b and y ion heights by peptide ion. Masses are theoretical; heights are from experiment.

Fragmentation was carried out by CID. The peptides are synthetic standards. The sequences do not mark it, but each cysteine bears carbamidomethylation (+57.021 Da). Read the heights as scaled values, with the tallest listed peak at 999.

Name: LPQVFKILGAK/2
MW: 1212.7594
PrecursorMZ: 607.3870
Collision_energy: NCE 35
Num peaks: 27
211.144 27 b2
218.150 9 y2
251.173 1 y5²⁺
275.171 46 y3
315.221 75 y6²⁺
339.203 31 b3
357.221 10 b6²⁺
388.255 59 y4
438.271 79 b4
438.289 79 y8²⁺
470.305 7 b8²⁺
498.816 12 b9²⁺
501.340 83 y5
502.319 242 y9²⁺
534.334 37 b10²⁺
550.845 999 y10²⁺
585.340 134 b5
629.434 89 y6
713.434 40 b6
776.503 314 y7
826.519 52 b7
875.571 246 y8
939.603 88 b8
996.624 19 b9
1003.630 191 y9
1067.661 76 b10
1100.683 20 y10

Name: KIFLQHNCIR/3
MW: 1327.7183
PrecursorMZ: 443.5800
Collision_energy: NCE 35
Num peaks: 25
175.119 32 y1
195.131 1 b3²⁺
224.620 9 y3²⁺
242.186 23 b2
281.642 10 y4²⁺
288.203 27 y2
315.702 8 b5²⁺
350.171 102 y5²⁺
384.232 41 b6²⁺
389.255 23 b3
414.201 23 y6²⁺
448.234 19 y3
470.743 70 y7²⁺
502.339 33 b4
521.269 22 b8²⁺
544.277 858 y8²⁺
562.277 160 y4
577.811 20 b9²⁺
600.819 999 y9²⁺
630.397 27 b5
699.336 81 y5
767.456 8 b6
827.394 30 y6
940.478 8 y7
1041.530 1 b8

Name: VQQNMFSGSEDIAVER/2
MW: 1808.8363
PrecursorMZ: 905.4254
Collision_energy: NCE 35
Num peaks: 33
304.162 120 y2
356.193 56 b3
403.230 143 y3
459.730 7 y8²⁺
470.236 34 b4
474.267 440 y4
531.757 3 y10²⁺
587.351 112 y5
601.276 225 b5
605.291 4 y11²⁺
670.811 33 y12²⁺
702.378 186 y6
727.833 12 y13²⁺
748.345 241 b6
791.862 510 y14²⁺
831.421 146 y7
835.377 122 b7
855.891 92 y15²⁺
892.398 57 b8
918.453 174 y8
975.474 697 y9
979.430 53 b9
1062.506 977 y10
1108.473 64 b10
1209.575 999 y11
1223.500 127 b11
1336.584 289 b12
1340.615 200 y12
1407.621 147 b13
1454.658 292 y13
1506.689 181 b14
1582.717 194 y14
1635.732 78 b15

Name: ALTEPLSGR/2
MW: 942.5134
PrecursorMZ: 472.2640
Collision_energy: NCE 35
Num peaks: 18
175.119 3 y1
185.128 198 b2
232.140 35 y2
265.158 71 y5²⁺
286.176 120 b3
319.172 38 y3
329.680 4 y6²⁺
380.203 550 y7²⁺
415.219 333 b4
432.257 18 y4
436.745 40 y8²⁺
512.271 9 b5
529.309 999 y5
625.356 24 b6
658.352 198 y6
712.388 22 b7
759.400 775 y7
769.409 5 b8

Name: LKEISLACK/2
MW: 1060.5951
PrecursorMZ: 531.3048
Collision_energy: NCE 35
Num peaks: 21
242.186 165 b2
246.136 1 y4²⁺
286.176 19 b5²⁺
307.143 38 y2
346.194 1 y6²⁺
371.229 137 b3
378.181 64 y3
378.237 64 b7²⁺
410.715 1 y7²⁺
458.252 6 b8²⁺
474.763 273 y8²⁺
484.313 82 b4
491.265 58 y4
571.345 24 b5
578.297 228 y5
684.429 38 b6
691.381 280 y6
755.466 31 b7
820.423 999 y7
915.497 32 b8
948.518 10 y8

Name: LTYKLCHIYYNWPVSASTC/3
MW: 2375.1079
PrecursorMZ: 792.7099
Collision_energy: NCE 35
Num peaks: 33
280.096 324 y2
310.194 6 b5²⁺
367.128 249 y3
378.202 23 b3
390.210 18 b6²⁺
438.165 105 y4
506.297 51 b4
515.281 132 b8²⁺
525.197 387 y5
596.813 114 b9²⁺
619.381 98 b5
624.266 83 y6
678.344 709 b10²⁺
721.319 999 y7
735.366 715 b11²⁺
779.412 84 b6
799.359 6 y13²⁺
876.932 91 b13²⁺
879.374 31 y14²⁺
907.398 199 y8
916.471 74 b7
935.916 19 y15²⁺
969.982 714 b15²⁺
999.964 56 y16²⁺
1021.441 53 y9
1029.555 38 b8
1184.504 70 y10
1192.618 21 b9
1347.567 10 y11
1355.682 75 b10
1460.651 5 y12
1469.725 8 b11
1655.804 8 b12

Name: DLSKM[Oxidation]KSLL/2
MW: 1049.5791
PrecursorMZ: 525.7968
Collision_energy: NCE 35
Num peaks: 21
229.118 278 b2
245.186 130 y2
296.144 8 b5²⁺
304.178 1 y5²⁺
316.150 85 b3
332.218 51 y3
360.191 20 b6²⁺
368.225 67 y6²⁺
411.741 950 y7²⁺
444.245 64 b4
460.250 799 b8²⁺
460.313 799 y4
468.283 999 y8²⁺
591.281 67 b5
607.348 235 y5
719.376 265 b6
735.443 159 y6
806.408 120 b7
822.475 452 y7
919.492 94 b8
935.559 1 y8

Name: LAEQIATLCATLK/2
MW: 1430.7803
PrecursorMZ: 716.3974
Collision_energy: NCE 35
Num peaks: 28
260.197 22 y2
314.171 40 b3
353.202 33 y6²⁺
361.245 57 y3
403.726 1 y7²⁺
432.282 72 y4
439.244 3 y8²⁺
442.230 130 b4
495.786 15 y9²⁺
555.314 281 b5
559.816 16 y10²⁺
592.312 420 y5
624.337 82 y11²⁺
626.351 154 b6
659.855 7 y12²⁺
705.396 217 y6
727.398 40 b7
806.444 442 y7
840.483 151 b8
877.481 999 y8
990.565 260 y9
1000.513 46 b9
1071.550 47 b10
1118.624 98 y10
1172.598 43 b11
1247.666 26 y11
1285.682 24 b12
1318.703 6 y12

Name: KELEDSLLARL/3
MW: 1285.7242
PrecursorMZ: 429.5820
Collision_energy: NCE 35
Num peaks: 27
132.102 10 y1
180.124 1 y3²⁺
186.118 1 b3²⁺
236.666 281 y4²⁺
250.639 1 b4²⁺
258.145 1 b2
288.203 66 y2
293.208 107 y5²⁺
308.153 5 b5²⁺
336.724 23 y6²⁺
351.669 64 b6²⁺
359.240 837 y3
371.229 16 b3
394.237 331 y7²⁺
408.211 324 b7²⁺
458.759 2 y8²⁺
464.753 330 b8²⁺
472.324 999 y4
500.271 90 b4
515.301 10 y9²⁺
578.322 218 b10²⁺
585.408 50 y5
615.298 27 b5
672.440 8 y6
702.330 230 b6
815.415 240 b7
928.499 2 b8

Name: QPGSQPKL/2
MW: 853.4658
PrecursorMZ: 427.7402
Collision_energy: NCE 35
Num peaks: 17
132.102 95 y1
226.119 70 b2
243.158 13 y4²⁺
260.197 39 y2
283.140 7 b3
315.184 140 y6²⁺
357.250 999 y3
362.193 69 b7²⁺
363.711 15 y7²⁺
370.172 16 b4
485.308 183 y4
498.231 21 b5
572.340 22 y5
595.283 8 b6
629.362 149 y6
723.378 9 b7
726.414 2 y7